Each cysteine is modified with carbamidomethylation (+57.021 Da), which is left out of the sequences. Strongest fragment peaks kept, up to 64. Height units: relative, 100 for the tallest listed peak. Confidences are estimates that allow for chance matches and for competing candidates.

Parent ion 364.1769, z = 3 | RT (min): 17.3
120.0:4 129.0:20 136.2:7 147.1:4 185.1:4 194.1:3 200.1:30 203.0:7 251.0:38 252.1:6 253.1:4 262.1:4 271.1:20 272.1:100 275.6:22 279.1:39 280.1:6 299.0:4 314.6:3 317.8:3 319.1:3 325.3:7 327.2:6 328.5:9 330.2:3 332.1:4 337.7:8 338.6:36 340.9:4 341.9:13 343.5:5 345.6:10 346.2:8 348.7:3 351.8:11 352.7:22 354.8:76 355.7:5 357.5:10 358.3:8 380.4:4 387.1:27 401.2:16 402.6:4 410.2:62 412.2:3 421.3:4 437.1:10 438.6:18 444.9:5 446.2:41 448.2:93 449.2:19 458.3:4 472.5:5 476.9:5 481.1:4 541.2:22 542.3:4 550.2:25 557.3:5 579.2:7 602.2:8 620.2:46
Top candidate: AKPDEYDPR, 0.99
PTMs: none
Formula: C47H71N13O17
Calculated mass: 1089.5091 Da
Precursor mass error: -0.2 ppm
Explained intensity: 39%
From protein: Probable fructose-bisphosphate aldolase (fbaA, P13243)
Location: 250-258
Organism: Bacillus subtilis
Neutral mass: 1089.509 Da
Residues whose order the peaks leave open: A1-K2, P3-D4, P8-R9
Fragment matches: 200.1 [b2], 271.1 [b5^2], 272.1 [y2], 275.6 [y4^2], 352.7 [b6^2], 387.1 [y3], 401.2 [b7-H2O^2], 410.2 [b7^2], 412.2 [b4], 446.2 [y7^2], 541.2 [b5], 542.3 [b5 iso1], 550.2 [y4]

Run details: Organism of origin: Bacillus subtilis subsp. subtilis str. 168. Experimental condition: strain: 168 trp+; material: cells; extract: trypsin digest; method: LTQ Orbitrap Elite, CID. Digestion of the proteins employed trypsin. Note that fragmentation was by CID. Fragment masses are of low resolution, good to about 0.5 m/z.